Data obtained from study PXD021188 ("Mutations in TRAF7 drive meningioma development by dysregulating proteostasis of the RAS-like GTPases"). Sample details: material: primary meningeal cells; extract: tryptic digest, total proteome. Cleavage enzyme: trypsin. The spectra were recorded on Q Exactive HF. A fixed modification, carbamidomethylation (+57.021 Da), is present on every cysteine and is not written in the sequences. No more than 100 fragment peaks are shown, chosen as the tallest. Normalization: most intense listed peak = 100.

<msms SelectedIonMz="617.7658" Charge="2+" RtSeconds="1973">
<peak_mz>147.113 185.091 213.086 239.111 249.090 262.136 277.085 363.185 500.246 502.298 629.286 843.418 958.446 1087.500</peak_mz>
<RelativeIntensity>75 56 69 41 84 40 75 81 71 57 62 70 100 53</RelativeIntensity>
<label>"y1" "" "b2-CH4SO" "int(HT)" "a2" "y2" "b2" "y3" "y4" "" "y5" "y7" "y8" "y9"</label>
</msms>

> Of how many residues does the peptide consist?
10 residues in total.

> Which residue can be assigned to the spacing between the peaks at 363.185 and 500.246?
Taking the difference yields 137.061, in agreement with histidine (H), residue mass 137.059.

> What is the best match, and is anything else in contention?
{"M(ox)EDTLEHTDK": "very high"}